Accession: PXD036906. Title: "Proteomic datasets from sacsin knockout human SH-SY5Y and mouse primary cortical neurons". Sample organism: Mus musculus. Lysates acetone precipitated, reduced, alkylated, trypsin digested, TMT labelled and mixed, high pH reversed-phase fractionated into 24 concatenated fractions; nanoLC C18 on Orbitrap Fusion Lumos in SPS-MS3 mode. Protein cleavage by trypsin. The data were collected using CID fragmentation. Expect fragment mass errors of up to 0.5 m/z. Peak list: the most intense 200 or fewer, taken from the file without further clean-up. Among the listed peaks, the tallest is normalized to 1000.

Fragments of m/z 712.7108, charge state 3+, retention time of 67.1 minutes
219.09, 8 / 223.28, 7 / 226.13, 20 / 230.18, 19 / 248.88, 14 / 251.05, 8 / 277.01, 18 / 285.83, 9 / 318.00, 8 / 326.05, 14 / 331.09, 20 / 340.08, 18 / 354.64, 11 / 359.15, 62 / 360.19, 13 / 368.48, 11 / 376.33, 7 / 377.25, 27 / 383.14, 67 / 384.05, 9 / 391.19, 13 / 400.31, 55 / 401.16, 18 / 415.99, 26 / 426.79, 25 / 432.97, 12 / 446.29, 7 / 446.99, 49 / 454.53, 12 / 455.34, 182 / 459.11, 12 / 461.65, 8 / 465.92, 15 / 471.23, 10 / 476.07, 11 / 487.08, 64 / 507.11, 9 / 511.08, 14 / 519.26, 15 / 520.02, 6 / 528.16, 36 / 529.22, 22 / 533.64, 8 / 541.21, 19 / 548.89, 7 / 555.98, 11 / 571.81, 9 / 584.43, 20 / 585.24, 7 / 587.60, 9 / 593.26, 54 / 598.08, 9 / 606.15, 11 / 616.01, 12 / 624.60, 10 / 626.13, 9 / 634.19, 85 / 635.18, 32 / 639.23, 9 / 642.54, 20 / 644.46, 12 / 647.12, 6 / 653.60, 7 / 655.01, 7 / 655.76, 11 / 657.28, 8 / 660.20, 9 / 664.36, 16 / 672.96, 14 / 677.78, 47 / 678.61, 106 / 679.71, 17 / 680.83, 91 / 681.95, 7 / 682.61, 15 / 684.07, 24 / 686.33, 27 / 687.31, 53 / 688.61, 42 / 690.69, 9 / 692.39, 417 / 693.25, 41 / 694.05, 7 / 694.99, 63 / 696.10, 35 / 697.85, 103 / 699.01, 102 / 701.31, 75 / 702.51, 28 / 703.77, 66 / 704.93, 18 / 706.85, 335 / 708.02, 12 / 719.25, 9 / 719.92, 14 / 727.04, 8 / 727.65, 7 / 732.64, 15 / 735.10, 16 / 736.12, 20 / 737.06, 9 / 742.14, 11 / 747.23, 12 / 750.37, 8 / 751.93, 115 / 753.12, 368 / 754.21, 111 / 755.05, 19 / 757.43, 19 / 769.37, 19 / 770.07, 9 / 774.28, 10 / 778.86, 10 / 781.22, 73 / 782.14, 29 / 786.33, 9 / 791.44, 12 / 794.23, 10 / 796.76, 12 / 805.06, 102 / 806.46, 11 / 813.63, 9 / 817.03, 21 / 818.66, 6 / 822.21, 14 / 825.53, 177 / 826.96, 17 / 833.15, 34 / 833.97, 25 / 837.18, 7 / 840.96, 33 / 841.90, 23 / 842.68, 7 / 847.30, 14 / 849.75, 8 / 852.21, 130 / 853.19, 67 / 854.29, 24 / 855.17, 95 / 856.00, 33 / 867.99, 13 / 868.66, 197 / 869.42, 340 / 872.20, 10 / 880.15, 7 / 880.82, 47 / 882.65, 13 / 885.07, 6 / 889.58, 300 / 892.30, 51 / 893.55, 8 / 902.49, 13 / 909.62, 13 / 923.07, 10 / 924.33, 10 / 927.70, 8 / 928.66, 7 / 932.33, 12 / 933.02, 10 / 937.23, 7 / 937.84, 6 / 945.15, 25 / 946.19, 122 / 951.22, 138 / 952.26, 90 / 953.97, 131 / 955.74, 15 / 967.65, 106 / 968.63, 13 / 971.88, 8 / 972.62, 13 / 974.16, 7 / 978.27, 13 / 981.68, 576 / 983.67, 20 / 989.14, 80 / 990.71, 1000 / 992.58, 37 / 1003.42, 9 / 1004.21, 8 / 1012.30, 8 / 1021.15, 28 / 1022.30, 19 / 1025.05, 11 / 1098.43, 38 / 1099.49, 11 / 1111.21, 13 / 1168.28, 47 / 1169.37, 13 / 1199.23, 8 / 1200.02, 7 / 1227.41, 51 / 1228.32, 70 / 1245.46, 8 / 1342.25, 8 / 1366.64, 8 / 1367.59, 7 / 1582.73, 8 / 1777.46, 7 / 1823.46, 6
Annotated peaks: y6 528.16; y8 753.12; y8 2+ 377.25; y9 2+ 455.34; y13 2+ 678.61; y14 2+ 751.93; y15 2+ 825.53; y16 2+ 889.58; b1 359.15; b2 487.08; b3 634.19; b4 781.22; b5 852.21; b6 951.22; b7 1098.43; b8 1227.41; b9 2+ 692.39; b11 2+ 805.06; b12 2+ 833.15; b13 2+ 869.42; b15 2+ 946.19; b16 2+ 981.68; y8-NH3 736.12; y9-NH3 892.30; a1 331.09; parent-H2O 3+ 706.85; b1 M+1 360.19; b3 M+1 635.18; y8-NH3 M+1 737.06; y8 M+1 754.21; b4 M+1 782.14; b5 M+1 853.19; b6 M+1 952.26; b7 M+1 1099.49
ID: [TMT6plex]-EQFFAVFERPQGAPGAR
Assignment confidence: 99%
Modified residues: a TMT 6/10/11-plex tag on the N-terminus; Chemical formula: C95[13C]4H147N26[15N]O26; Monoisotopic mass: 2135.1115 Da; Share of listed intensity explained: 49%; Cleavages seen: 14 of 16; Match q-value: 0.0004; Protein: Plexin-D1 (Plxnd1, Q3UH93); Organism: Mus musculus; Observed mass: 2135.111 Da; Order not fixed by the main ion series: P10-Q11, P14-G15